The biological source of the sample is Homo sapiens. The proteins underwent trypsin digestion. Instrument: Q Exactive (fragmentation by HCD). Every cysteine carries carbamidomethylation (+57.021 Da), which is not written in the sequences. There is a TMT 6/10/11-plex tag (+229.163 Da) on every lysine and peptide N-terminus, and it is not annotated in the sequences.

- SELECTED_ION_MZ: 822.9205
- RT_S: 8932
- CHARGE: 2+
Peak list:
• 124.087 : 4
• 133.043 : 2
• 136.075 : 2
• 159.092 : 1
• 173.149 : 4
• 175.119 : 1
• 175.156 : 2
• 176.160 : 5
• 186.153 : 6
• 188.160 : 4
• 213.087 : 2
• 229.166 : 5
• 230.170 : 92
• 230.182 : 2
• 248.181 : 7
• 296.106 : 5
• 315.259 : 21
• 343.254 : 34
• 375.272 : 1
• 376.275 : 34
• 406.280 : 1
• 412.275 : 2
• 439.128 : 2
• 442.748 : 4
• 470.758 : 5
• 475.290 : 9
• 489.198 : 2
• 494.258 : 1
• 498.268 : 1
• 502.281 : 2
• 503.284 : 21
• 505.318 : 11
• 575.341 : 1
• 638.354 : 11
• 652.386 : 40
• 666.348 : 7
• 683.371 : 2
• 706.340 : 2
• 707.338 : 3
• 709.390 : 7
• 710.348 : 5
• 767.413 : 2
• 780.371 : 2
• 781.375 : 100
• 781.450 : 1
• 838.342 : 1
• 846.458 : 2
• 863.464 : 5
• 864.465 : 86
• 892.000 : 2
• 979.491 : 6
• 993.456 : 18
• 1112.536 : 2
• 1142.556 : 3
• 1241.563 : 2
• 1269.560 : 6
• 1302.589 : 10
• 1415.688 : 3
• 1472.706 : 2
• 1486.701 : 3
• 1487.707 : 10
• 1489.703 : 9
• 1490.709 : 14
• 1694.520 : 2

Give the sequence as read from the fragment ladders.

With a charge of 2+, the precursor at m/z 822.9205 amounts to 1643.826 Da as a neutral molecule.

We read the y series from the C-terminus, starting from water plus a proton (19.018):
y1 376.275: +357.257 = K(+229.16)
y2 505.318: +129.043 = E
y3 652.386: +147.068 = F
y4 767.413: +115.027 = D
y5 864.465: +97.052 = P
y6 979.491: +115.026 = D
y7 1142.556: +163.065 = Y
y8 1302.589: +160.033 = C(+57.02)
From the final y ion to the full peptide (MH+): 342.24 = L/I with the terminal +229.16

Reading the b ions from the N-terminus, with a proton (1.007) as the start:
b1 343.254: +342.247 = L/I with the terminal +229.16
b2 503.284: +160.030 = C(+57.02)
b3 666.348: +163.064 = Y
b4 781.375: +115.027 = D
b6 993.456: +212.081 = perhaps D + P (order unknown)
b8 1269.560: +276.104 = perhaps E + F (order unknown)
Last b -> MH+ - H2O (whole peptide): 357.26 = K(+229.16)

The spectrum matches LCYDPDFEK, whose calculated mass is 1643.827 Da. Note that the steps do not separate L from I.

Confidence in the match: confident, 99%
Peak assignments:
ion	m/z
imm(C(cam))	133.043
imm(Y)	136.075
int DP	213.087
whole tag	230.170
a1	315.259
b1	343.254
y1	376.275
int CYD	439.128
a2	475.290
int PDFE	489.198
b2	503.284
y2	505.318
a3	638.354
y3	652.386
b3	666.348
y4	767.413
b4	781.375
y5-H2O	846.458
y5	864.465
y6	979.491
b6	993.456
y7	1142.556
a8	1241.563
b8	1269.560
y8	1302.589